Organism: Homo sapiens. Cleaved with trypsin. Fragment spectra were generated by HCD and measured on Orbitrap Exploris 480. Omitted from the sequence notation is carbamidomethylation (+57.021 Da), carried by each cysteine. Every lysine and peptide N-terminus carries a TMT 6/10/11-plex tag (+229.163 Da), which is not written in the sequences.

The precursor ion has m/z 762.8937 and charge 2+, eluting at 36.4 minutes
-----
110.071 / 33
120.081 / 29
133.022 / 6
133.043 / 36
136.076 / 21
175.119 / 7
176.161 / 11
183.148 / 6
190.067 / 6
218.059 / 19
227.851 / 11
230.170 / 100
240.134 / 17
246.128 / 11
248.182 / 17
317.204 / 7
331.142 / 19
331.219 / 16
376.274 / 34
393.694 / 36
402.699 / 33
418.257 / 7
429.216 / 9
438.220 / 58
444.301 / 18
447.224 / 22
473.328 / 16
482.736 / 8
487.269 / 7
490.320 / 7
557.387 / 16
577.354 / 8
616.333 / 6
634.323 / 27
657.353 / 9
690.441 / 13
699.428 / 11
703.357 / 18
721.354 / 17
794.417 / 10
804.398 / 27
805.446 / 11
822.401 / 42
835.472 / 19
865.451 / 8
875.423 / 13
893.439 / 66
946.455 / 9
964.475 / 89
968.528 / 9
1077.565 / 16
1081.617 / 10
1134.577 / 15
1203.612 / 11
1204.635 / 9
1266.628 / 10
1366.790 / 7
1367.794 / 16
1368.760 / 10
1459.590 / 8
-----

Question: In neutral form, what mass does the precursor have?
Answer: 1523.773 Da, from (m/z − 1.00728) × 2.

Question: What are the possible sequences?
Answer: STSESTAALGCLV - 0.99

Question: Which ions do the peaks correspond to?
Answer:
133.043: imm. C(cam)
230.170: whole tag
317.204: b1
331.142: internal LGC
487.269: b3-H2O
634.323: b4
721.354: b5
804.398: b6-H2O
822.401: b6
875.423: b7-H2O
893.439: b7
964.475: b8
1077.565: b9
1134.577: b10

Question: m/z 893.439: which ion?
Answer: That peak, m/z 893.439, is b7: the first 7 residues (STSESTA), charge 1+.

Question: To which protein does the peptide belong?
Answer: Immunoglobulin heavy constant gamma 2 (IGHG2, P01859), residues 17 to 29; it is shared, with other genes numbering 1.

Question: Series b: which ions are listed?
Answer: b1, b4, b5, b6, b7, b8, b9 and b10.

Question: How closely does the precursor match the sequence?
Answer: From the calculated m/z, 762.8925, an error of +1.6 ppm follows.